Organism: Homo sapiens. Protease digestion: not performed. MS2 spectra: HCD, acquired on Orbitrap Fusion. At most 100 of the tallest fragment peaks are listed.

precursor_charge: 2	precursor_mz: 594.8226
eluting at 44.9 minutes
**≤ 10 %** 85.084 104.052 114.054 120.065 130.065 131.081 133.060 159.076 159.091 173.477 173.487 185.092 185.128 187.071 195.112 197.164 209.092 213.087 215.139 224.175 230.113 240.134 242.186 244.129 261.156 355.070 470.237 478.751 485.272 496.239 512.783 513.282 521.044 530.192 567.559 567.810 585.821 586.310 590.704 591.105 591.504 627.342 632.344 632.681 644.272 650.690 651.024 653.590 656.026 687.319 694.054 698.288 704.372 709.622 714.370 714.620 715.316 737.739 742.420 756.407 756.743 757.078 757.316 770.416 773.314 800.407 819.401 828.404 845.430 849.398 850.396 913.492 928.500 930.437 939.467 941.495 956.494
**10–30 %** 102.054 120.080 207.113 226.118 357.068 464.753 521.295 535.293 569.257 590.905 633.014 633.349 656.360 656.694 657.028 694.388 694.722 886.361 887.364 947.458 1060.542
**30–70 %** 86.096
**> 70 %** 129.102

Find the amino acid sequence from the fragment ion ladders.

Precursor neutral mass is 1187.631 Da (m/z 594.8226, charge state 2+).

y ions read from the C-terminal end; the starting point is water plus a proton (19.018):
y1 120.065: +101.047 = T
y 704.372: +584.307 = a gap (residues unknown)
y 819.401: +115.029 = D
y 947.458: +128.057 = Q
y 1060.542: +113.084 = L/I
Step from the final y ion to the whole peptide (MH+): 128.10 = K

b ladder (N-terminus first), start = proton (1.007):
b2 242.186: +241.179 = possibly K + L/I (order not shown)
b4 485.272: +243.086 = possibly D + Q, or E + N, or G + W (order not shown)
b6 770.416: +285.144 = possibly E + R, or V + W (order not shown)
b7 956.494: +186.078 = W
Between the last b ion and the whole peptide (MH+ - H2O): 214.13 = possibly L/I + T (order not shown)

Joining the ladders at b 956.494 and y 120.065: 113.09 = L/I

Result: KLQD[gap 285.144]WLT, incomplete where a mass is shown. Read L as L or I.

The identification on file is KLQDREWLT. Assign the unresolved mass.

Gap 285.144 -> RE (285.144)
Its calculated mass is 1187.630 Da, and the precursor gives 1187.631.

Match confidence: confident, 99%
Fragment assignments: immonium L/I at 86.096 | y1-H2O at 102.054 | y1 at 120.065 | immonium W at 159.091 | y2-H2O at 215.139 | b2-H2O at 224.175 | b2 at 242.186 | b7-NH3 2+ at 470.237 | b7 2+ at 478.751 | b4 at 485.272 | internal-LQDR at 513.282 | b8 2+ at 535.293 | precursor-H2O 2+ at 585.821 | precursor-NH3 2+ at 586.310 | y5 at 704.372 | a6 at 742.420 | b6 at 770.416 | y6 at 819.401 | a7 at 928.500 | y7-NH3 at 930.437 | b7-NH3 at 939.467 | y7 at 947.458 | b7 at 956.494 | y8 at 1060.542